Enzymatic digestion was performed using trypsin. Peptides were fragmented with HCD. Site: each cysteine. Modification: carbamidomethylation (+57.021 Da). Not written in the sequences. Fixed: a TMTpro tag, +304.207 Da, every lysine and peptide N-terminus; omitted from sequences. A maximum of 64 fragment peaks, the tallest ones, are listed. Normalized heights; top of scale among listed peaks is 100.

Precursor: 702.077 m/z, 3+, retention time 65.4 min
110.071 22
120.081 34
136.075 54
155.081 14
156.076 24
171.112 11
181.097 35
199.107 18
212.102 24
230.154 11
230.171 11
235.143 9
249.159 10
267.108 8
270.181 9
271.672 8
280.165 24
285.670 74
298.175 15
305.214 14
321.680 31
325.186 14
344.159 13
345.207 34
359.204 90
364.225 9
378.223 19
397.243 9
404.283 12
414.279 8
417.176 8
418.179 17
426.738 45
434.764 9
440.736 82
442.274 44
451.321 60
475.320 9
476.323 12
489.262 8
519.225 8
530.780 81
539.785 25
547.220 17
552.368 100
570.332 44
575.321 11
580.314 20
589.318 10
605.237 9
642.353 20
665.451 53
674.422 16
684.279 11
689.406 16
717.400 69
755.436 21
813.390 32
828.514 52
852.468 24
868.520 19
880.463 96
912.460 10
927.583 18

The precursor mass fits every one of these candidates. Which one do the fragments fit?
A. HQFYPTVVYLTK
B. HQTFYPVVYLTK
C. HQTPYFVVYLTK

HQFYPTVVYLTK, choice A.

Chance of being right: 0.99
What each peak is: 110.071 -> imm(H); 120.081 -> imm(F); 136.075 -> imm(Y); 171.112 -> internal-PT-28; 181.097 -> internal-PT-18; 199.107 -> internal-PT; 280.165 -> internal-PTV-18; 285.670 -> b2^2; 298.175 -> internal-PTV; 305.214 -> whole tag; 359.204 -> b3^2; 397.243 -> internal-PTVV; 414.279 -> a1; 440.736 -> b4^2; 442.274 -> b1; 451.321 -> y1; 489.262 -> b5^2; 530.780 -> b6-18^2; 539.785 -> b6^2; 552.368 -> y2; 570.332 -> b2; 580.314 -> b7-18^2; 589.318 -> b7^2; 665.451 -> y3; 689.406 -> a3; 717.400 -> b3; 828.514 -> y4; 852.468 -> a4; 880.463 -> b4; 927.583 -> y5